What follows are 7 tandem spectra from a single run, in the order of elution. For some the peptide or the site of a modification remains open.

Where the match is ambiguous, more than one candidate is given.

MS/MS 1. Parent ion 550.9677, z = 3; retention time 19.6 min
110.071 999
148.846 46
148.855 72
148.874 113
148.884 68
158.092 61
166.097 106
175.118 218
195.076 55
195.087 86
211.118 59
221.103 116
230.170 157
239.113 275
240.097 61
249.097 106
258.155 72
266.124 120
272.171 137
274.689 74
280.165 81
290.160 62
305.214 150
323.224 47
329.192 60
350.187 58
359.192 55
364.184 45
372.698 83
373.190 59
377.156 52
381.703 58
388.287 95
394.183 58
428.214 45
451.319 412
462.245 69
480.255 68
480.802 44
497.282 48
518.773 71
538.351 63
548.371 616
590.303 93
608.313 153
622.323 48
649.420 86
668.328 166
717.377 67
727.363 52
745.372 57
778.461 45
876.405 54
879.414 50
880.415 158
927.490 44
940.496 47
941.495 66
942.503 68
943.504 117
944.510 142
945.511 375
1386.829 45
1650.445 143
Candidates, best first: {"HTLQQHQETPK[+304.2071]": "confident"}
Species: Mus musculus; Precursor neutral mass: 1649.881 Da; Stretches of unproven order: H1-T2, L3-Q4
Peak identities:
110.071 999 imm. H
148.846 46 none
148.855 72 none
148.874 113 none
148.884 68 none
158.092 61 none
166.097 106 none
175.118 218 none
195.076 55 none
195.087 86 none
211.118 59 a2+
221.103 116 b2-H2O+
230.170 157 none
239.113 275 b2+
240.097 61 none
249.097 106 none
258.155 72 none
266.124 120 QH internal
272.171 137 none
274.689 74 y2++
280.165 81 none
290.160 62 none
305.214 150 whole tag
323.224 47 none
329.192 60 none
350.187 58 none
359.192 55 none
364.184 45 b6-H2O++
372.698 83 none
373.190 59 b6++
377.156 52 none
381.703 58 none
388.287 95 none
394.183 58 QQH internal
428.214 45 b7-H2O++
451.319 412 y1+
462.245 69 b4-H2O+
480.255 68 b4+
480.802 44 none
497.282 48 none
518.773 71 none
538.351 63 none
548.371 616 y2+
590.303 93 b5-H2O+
608.313 153 b5+
622.323 48 none
649.420 86 y3+
668.328 166 none
717.377 67 a6+
727.363 52 b6-H2O+
745.372 57 b6+
778.461 45 y4+
876.405 54 none
879.414 50 none
880.415 158 none
927.490 44 none
940.496 47 none
941.495 66 none
942.503 68 none
943.504 117 none
944.510 142 none
945.511 375 none
1386.829 45 none
1650.445 143 none

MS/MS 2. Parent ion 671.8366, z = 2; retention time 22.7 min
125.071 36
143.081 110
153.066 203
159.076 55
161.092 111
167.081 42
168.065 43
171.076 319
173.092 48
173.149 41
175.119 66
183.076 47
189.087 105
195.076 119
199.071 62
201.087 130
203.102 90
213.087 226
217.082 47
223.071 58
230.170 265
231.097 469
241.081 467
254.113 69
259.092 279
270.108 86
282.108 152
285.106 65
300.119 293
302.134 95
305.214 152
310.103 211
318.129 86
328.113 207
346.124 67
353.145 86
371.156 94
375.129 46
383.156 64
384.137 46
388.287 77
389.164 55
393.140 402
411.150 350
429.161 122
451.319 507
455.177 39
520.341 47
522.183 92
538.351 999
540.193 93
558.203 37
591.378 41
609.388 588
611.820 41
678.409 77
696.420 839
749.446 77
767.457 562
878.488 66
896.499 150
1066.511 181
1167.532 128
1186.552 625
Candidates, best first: {"EESTEASASK[+304.2071]": "confident"}
Precursor neutral mass: 1341.659 Da; Stretches of unproven order: none
Peak identities:
125.071 36 none
143.081 110 none
153.066 203 none
159.076 55 AS internal
161.092 111 ST-CO internal
167.081 42 none
168.065 43 none
171.076 319 ST-H2O internal
173.092 48 EA-CO internal
173.149 41 none
175.119 66 none
183.076 47 EA-H2O internal
189.087 105 ST internal
195.076 119 none
199.071 62 ES-H2O internal
201.087 130 EA internal
203.102 90 none
213.087 226 none
217.082 47 ES internal
223.071 58 none
230.170 265 none
231.097 469 a2+
241.081 467 b2-H2O+
254.113 69 none
259.092 279 b2+
270.108 86 none
282.108 152 none
285.106 65 none
300.119 293 none
302.134 95 TEA internal
305.214 152 whole tag
310.103 211 none
318.129 86 a3+
328.113 207 b3-H2O+
346.124 67 b3+
353.145 86 none
371.156 94 none
375.129 46 none
383.156 64 none
384.137 46 none
388.287 77 none
389.164 55 STEA internal
393.140 402 none
411.150 350 none
429.161 122 b4-H2O+
451.319 507 y1+
455.177 39 none
520.341 47 y2-H2O+
522.183 92 none
538.351 999 y2+
540.193 93 none
558.203 37 b5-H2O+
591.378 41 y3-H2O+
609.388 588 y3+
611.820 41 none
678.409 77 y4-H2O+
696.420 839 y4+
749.446 77 y5-H2O+
767.457 562 y5+
878.488 66 y6-H2O+
896.499 150 y6+
1066.511 181 none
1167.532 128 none
1186.552 625 none

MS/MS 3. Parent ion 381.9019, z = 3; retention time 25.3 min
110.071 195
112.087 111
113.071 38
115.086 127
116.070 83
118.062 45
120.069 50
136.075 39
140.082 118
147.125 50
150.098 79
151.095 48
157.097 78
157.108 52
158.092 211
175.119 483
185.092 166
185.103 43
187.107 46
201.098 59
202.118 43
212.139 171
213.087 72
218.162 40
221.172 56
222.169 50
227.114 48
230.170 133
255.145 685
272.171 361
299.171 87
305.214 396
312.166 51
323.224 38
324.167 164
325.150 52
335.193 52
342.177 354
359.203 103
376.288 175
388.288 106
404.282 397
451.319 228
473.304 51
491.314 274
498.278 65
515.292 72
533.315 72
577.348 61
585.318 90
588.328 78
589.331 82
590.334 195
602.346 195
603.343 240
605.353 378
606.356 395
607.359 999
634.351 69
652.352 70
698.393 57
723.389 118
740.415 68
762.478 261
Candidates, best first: {"[+304.2071]-VARVAN[-17.0265]AR": "unlikely"}
Precursor neutral mass: 1142.684 Da
Peak identities:
110.071 195 none
112.087 111 imm. R-NH3
113.071 38 none
115.086 127 none
116.070 83 none
118.062 45 none
120.069 50 none
136.075 39 none
140.082 118 none
147.125 50 none
150.098 79 none
151.095 48 none
157.097 78 none
157.108 52 y1-H2O+
158.092 211 y1-NH3+
175.119 483 y1+
185.092 166 none
185.103 43 none
187.107 46 none
201.098 59 none
202.118 43 none
212.139 171 none
213.087 72 none
218.162 40 none
221.172 56 none
222.169 50 none
227.114 48 none
230.170 133 none
255.145 685 none
272.171 361 none
299.171 87 none
305.214 396 whole tag
312.166 51 none
323.224 38 none
324.167 164 none
325.150 52 none
335.193 52 y6++
342.177 354 none
359.203 103 none
376.288 175 a1+
388.288 106 none
404.282 397 b1+
451.319 228 none
473.304 51 none
491.314 274 none
498.278 65 none
515.292 72 none
533.315 72 none
577.348 61 none
585.318 90 none
588.328 78 none
589.331 82 none
590.334 195 none
602.346 195 none
603.343 240 none
605.353 378 none
606.356 395 none
607.359 999 none
634.351 69 none
652.352 70 y6-NH3+
698.393 57 none
723.389 118 y7-NH3+
740.415 68 y7+
762.478 261 none

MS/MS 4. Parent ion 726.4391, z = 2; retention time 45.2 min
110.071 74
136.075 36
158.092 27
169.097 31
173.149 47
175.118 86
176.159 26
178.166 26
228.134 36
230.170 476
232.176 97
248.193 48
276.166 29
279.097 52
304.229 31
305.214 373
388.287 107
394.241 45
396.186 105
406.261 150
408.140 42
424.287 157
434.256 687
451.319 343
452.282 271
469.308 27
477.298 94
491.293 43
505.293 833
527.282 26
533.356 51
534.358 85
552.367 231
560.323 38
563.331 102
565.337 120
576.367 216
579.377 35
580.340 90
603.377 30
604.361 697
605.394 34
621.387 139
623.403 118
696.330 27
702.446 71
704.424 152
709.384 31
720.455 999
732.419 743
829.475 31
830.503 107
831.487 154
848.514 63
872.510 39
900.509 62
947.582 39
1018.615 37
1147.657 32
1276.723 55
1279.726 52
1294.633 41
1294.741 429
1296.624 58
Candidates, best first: {"[+304.2071]-EGLQVS[-18.0106]TK[+304.2071]": "probable"}
Species: Mus musculus; Precursor neutral mass: 1450.864 Da; Stretches of unproven order: G2-L3
Peak identities:
110.071 74 none
136.075 36 none
158.092 27 none
169.097 31 VS[-18.0106] internal
173.149 47 none
175.118 86 none
176.159 26 none
178.166 26 none
228.134 36 QV internal
230.170 476 none
232.176 97 none
248.193 48 none
276.166 29 none
279.097 52 none
304.229 31 none
305.214 373 whole tag
388.287 107 none
394.241 45 none
396.186 105 none
406.261 150 a1+
408.140 42 none
424.287 157 none
434.256 687 b1+
451.319 343 y1+
452.282 271 none
469.308 27 none
477.298 94 none
491.293 43 none
505.293 833 none
527.282 26 none
533.356 51 none
534.358 85 y2-H2O+
552.367 231 y2+
560.323 38 none
563.331 102 none
565.337 120 none
576.367 216 a3+
579.377 35 none
580.340 90 none
603.377 30 y3-H2O+
604.361 697 b3+
605.394 34 none
621.387 139 y3+
623.403 118 none
696.330 27 none
702.446 71 y4-H2O+
704.424 152 a4+
709.384 31 none
720.455 999 y4+
732.419 743 b4+
829.475 31 none
830.503 107 y5-H2O+
831.487 154 b5+
848.514 63 y5+
872.510 39 a6+
900.509 62 b6+
947.582 39 none
1018.615 37 y7+
1147.657 32 none
1276.723 55 none
1279.726 52 none
1294.633 41 none
1294.741 429 none
1296.624 58 none

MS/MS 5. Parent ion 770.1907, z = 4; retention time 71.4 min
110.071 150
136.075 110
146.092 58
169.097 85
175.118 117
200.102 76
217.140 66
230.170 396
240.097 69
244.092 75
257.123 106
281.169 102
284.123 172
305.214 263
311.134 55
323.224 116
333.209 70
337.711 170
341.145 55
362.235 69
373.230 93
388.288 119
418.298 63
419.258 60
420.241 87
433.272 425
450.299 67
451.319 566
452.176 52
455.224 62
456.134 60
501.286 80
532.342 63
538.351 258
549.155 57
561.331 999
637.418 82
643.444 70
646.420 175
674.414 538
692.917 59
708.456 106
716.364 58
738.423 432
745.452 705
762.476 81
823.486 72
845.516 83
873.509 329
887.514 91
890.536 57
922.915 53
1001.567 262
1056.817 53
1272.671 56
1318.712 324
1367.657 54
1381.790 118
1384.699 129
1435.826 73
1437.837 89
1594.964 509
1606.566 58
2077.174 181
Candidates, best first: {"[+304.2071]-QQLAQQPAN[+0.9840]GAAPLK[+304.2071]EDAVSK[+304.2071]": "probable"}
Species: Mus musculus; Precursor neutral mass: 3076.734 Da; Stretches of unproven order: P7-A12, P13-L14, K15-E16
Peak identities:
110.071 150 none
136.075 110 none
146.092 58 none
169.097 85 PA internal
175.118 117 none
200.102 76 AQ internal
217.140 66 none
230.170 396 none
240.097 69 none
244.092 75 AN[+0.9840]G internal
257.123 106 QQ internal
281.169 102 none
284.123 172 PAN[+0.9840] internal
305.214 263 whole tag
311.134 55 none
323.224 116 none
333.209 70 none
337.711 170 none
341.145 55 PAN[+0.9840]G internal
362.235 69 none
373.230 93 none
388.288 119 none
418.298 63 none
419.258 60 none
420.241 87 none
433.272 425 b1+
450.299 67 none
451.319 566 y1+
452.176 52 none
455.224 62 none
456.134 60 none
501.286 80 none
532.342 63 none
538.351 258 y2+
549.155 57 none
561.331 999 b2+
637.418 82 y3+
643.444 70 PLK[+304.2071] internal
646.420 175 a3+
674.414 538 b3+
692.917 59 y7++
708.456 106 y4+
716.364 58 none
738.423 432 none
745.452 705 b4+
762.476 81 none
823.486 72 y5+
845.516 83 a5+
873.509 329 b5+
887.514 91 PLK[+304.2071]ED internal
890.536 57 none
922.915 53 none
1001.567 262 b6+
1056.817 53 none
1272.671 56 none
1318.712 324 none
1367.657 54 none
1381.790 118 none
1384.699 129 none
1435.826 73 none
1437.837 89 none
1594.964 509 y9+
1606.566 58 none
2077.174 181 y15+

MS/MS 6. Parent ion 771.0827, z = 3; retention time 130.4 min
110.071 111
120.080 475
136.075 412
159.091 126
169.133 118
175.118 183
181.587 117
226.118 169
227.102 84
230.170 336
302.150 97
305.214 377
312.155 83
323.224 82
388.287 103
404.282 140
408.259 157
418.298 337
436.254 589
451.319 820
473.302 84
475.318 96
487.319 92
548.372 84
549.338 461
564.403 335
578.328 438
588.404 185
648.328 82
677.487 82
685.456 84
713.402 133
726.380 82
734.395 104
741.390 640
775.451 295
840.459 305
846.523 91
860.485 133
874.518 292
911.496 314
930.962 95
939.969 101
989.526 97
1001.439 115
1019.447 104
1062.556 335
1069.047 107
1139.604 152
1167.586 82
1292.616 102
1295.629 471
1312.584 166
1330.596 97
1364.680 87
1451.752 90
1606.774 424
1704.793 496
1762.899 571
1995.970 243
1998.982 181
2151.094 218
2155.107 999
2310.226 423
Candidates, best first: {"[+304.2071]-MLPVDEFLPVMFDK[+304.2071] and a sodium ion in place of a proton (+21.982 Da), position not fixed by the fragments": "possible"}
Precursor neutral mass: 2310.226 Da
Peak identities:
110.071 111 none
120.080 475 imm. F
136.075 412 none
159.091 126 none
169.133 118 none
175.118 183 none
181.587 117 none
226.118 169 none
227.102 84 none
230.170 336 none
302.150 97 none
305.214 377 whole tag
312.155 83 PVD internal
323.224 82 none
388.287 103 none
404.282 140 none
408.259 157 a1+
418.298 337 none
436.254 589 b1+
451.319 820 y1+
473.302 84 none
475.318 96 none
487.319 92 none
548.372 84 none
549.338 461 b2+
564.403 335 none
578.328 438 none
588.404 185 none
648.328 82 none
677.487 82 none
685.456 84 none
713.402 133 none
726.380 82 y9++
734.395 104 none
741.390 640 none
775.451 295 none
840.459 305 none
846.523 91 none
860.485 133 b5+
874.518 292 none
911.496 314 none
930.962 95 none
939.969 101 none
989.526 97 b6+
1001.439 115 none
1019.447 104 none
1062.556 335 y6+
1069.047 107 none
1139.604 152 none
1167.586 82 none
1292.616 102 none
1295.629 471 none
1312.584 166 none
1330.596 97 none
1364.680 87 none
1451.752 90 y9+
1606.774 424 none
1704.793 496 none
1762.899 571 y12+
1995.970 243 none
1998.982 181 none
2151.094 218 none
2155.107 999 none
2310.226 423 none

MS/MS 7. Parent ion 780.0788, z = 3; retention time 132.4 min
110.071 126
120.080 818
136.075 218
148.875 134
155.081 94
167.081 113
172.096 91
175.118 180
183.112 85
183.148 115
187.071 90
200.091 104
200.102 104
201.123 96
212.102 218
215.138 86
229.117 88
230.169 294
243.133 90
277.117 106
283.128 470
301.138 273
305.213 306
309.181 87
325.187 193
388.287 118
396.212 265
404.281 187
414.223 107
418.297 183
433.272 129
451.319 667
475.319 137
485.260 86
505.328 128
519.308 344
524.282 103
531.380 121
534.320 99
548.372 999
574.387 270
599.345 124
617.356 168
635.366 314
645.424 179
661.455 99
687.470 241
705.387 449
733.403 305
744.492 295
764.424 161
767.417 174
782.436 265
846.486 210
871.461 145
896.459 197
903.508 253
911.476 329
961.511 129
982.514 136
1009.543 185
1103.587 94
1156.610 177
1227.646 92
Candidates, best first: {"[+304.2071]-QTTFEAQAFLEAVQFFR at M+1": "confident"}
Species: Mus musculus; Precursor neutral mass: 2337.215 Da (M+1 peak); Stretches of unproven order: A12-F16
Peak identities:
110.071 126 none
120.080 818 imm. F
136.075 218 none
148.875 134 none
155.081 94 none
167.081 113 none
172.096 91 none
175.118 180 y1+
183.112 85 none
183.148 115 none
187.071 90 none
200.091 104 none
200.102 104 none
201.123 96 none
212.102 218 none
215.138 86 none
229.117 88 none
230.169 294 none
243.133 90 none
277.117 106 none
283.128 470 none
301.138 273 none
305.213 306 whole tag
309.181 87 none
325.187 193 none
388.287 118 none
396.212 265 none
404.281 187 none
414.223 107 none
418.297 183 none
433.272 129 b1+
451.319 667 none
475.319 137 none
485.260 86 none
505.328 128 none
519.308 344 none
524.282 103 none
531.380 121 none
534.320 99 b2+
548.372 999 none
574.387 270 none
599.345 124 none
617.356 168 b3-H2O+
635.366 314 b3+
645.424 179 none
661.455 99 none
687.470 241 none
705.387 449 none
733.403 305 none
744.492 295 none
764.424 161 b4-H2O+
767.417 174 y6+
782.436 265 b4+
846.486 210 none
871.461 145 none
896.459 197 y7+
903.508 253 none
911.476 329 b5+
961.511 129 none
982.514 136 b6+
1009.543 185 y8+
1103.587 94 none
1156.610 177 y9+
1227.646 92 y10+

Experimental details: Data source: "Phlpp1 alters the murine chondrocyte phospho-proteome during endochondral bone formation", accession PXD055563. Taxonomy: Mus musculus. Recorded for this sample: material: chondrocytes; extract: total protein (unenriched); fraction: 02. Proteolysis: trypsin. The peptides were measured on Orbitrap Fusion Lumos.